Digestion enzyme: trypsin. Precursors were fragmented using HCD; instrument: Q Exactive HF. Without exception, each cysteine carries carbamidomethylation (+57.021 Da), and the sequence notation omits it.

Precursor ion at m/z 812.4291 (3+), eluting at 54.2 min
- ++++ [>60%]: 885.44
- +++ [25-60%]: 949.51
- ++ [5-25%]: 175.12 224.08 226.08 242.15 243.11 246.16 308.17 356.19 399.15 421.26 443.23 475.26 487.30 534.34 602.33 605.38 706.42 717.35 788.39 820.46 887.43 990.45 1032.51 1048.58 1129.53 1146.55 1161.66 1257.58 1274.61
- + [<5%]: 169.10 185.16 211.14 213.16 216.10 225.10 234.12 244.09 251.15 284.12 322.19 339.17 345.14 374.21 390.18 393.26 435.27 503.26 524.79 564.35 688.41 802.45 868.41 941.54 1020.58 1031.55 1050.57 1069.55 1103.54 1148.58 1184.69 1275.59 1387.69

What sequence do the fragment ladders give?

Precursor neutral mass is 2434.265 Da (m/z 812.4291, charge state 3+).

y ladder (C-terminus first), start = water + proton (19.018):
y1 175.12: +156.10 = R
y2 246.16: +71.04 = A
y3 374.21: +128.05 = Q
y4 487.30: +113.09 = L/I
y5 602.33: +115.03 = D
y6 717.35: +115.02 = D
y7 788.39: +71.04 = A
y8 885.44: +97.05 = P
y9 1032.51: +147.07 = F
y10 1146.55: +114.04 = N
y11 1274.61: +128.06 = Q
y12 1387.69: +113.08 = L/I
Intact peptide (MH+) less the final y ion: 1047.58 = a gap (residues unknown)

With a proton (1.007) as the starting point, the b ladder from the N-terminus reads:
b(n) 308.17: +307.16 = a gap (residues unknown)
b(n) 421.26: +113.09 = L/I
b(n) 534.34: +113.08 = L/I
b(n) 605.38: +71.04 = A
b(n) 706.42: +101.04 = T
b(n) 949.51: +243.09 = a gap, perhaps D + Q, or E + N, or G + W
b(n) 1048.58: +99.07 = V
b(n) 1161.66: +113.08 = L/I

That gives <gap 307.16>LLAT<gap 243.09>VLQNFPADDLQAR; these steps do not settle the rest. Each L may be isoleucine.

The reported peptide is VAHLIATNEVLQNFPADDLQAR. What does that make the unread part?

307.16 = VAH (calculated 307.164)
243.09 = NE (calculated 243.086)
The peptide's calculated mass is 2434.260 Da.

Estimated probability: 0.99
Fragment ions:
internal PA: 169.10
y1: 175.12
internal VL-CO: 185.16
internal VL: 213.16
internal TN: 216.10
internal NE-H2O: 226.08
internal LQ: 242.15
internal QN: 243.11
internal NE: 244.09
y2: 246.16
internal HL: 251.15
internal PAD: 284.12
b3: 308.17
internal AHL: 322.19
internal LQN: 356.19
y3: 374.21
internal QNF: 390.18
a4: 393.26
internal PADD: 399.15
b4: 421.26
y8²⁺: 443.23
b9²⁺: 475.26
y4: 487.30
internal LQNF: 503.26
b10²⁺: 524.79
b5: 534.34
y5: 602.33
b6: 605.38
b7-H2O: 688.41
b7: 706.42
y6: 717.35
y7: 788.39
b8-H2O: 802.45
y8-NH3: 868.41
y8: 885.44
b9: 949.51
a10: 1020.58
y9: 1032.51
b10: 1048.58
y10-NH3: 1129.53
y10: 1146.55
b11: 1161.66
y11-NH3: 1257.58
y11: 1274.61
y12: 1387.69